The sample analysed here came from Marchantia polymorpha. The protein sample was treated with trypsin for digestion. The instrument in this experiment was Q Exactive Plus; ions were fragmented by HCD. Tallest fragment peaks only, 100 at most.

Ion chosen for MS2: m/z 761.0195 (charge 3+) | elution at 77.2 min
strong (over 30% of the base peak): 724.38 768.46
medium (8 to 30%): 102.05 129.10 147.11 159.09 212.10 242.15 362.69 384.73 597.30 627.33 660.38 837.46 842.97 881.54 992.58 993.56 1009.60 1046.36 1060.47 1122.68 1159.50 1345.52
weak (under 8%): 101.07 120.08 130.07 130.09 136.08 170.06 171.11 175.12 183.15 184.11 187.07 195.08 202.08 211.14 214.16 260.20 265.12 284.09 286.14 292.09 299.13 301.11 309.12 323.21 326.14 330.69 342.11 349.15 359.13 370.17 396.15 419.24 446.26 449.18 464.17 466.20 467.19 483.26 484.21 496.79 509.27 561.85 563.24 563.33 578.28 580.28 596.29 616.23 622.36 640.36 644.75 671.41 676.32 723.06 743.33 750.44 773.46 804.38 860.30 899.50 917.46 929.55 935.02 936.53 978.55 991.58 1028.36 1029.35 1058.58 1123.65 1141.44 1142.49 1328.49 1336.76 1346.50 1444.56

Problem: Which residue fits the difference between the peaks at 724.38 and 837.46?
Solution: Difference 113.08, in line with leucine or isoleucine (L/I) (residue mass 113.08).

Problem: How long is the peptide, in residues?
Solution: Its length is 21 residues.

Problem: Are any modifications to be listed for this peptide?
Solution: Yes. Modification list: oxidation on M18.

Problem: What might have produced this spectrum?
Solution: WGDAADEDEGIEGVLPPM(ox)HVK
Estimated probability: 99%

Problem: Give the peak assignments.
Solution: 102.05: imm E; 129.10: y1-H2O; 130.09: y1-NH3; 147.11: y1; 159.09: imm W; 286.14: int EGV; 330.69: y6-CH4SO²⁺; 359.13: b3; 362.69: y6²⁺; 419.24: y7²⁺; 563.33: y5-CH4SO; 616.23: b6; 627.33: y5; 660.38: y6-CH4SO; 724.38: y6; 773.46: y7-CH4SO; 837.46: y7; 860.30: b8; 936.53: y8; 993.56: y9; 1028.36: b10-H2O; 1046.36: b10; 1141.44: b11-H2O; 1345.52: b13
Probably co-isolated: NPNSAIYGQDVIQIPPKGELK (3+, m/z 761.08): 212.10: b2; 260.20: y2; 326.14: b3; 446.26: y4; 484.21: b5; 597.30: b6; 671.41: y6; 768.46: y7; 881.54: y8; 1009.60: y9; 1060.47: b10; 1122.68: y10